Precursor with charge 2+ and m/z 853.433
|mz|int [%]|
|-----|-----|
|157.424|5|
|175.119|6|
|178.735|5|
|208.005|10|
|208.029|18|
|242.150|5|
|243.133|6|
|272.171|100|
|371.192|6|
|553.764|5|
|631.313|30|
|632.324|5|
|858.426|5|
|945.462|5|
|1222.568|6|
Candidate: AGIELNYNTVPFDPR
Match confidence: 99%
Chemical formula: C77H116N20O24
Calculated monoisotopic mass: 1704.8471 Da
Share of listed intensity explained: 73%
From protein: Serine hydroxymethyltransferase (glyA, A0A9R0P762)
Location: 340-354
Taxon: Amycolatopsis mediterranei
Observed mass: 1704.851 Da
Fragment assignments: 175.119 (y1), 242.150 (b3), 243.133 (internal IE), 272.171 (y2), 371.192 (b4), 631.313 (y5), 1222.568 (y10)

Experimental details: Sample source (organism): Amycolatopsis mediterranei S699. Enzyme: trypsin. Recorded on Q Exactive.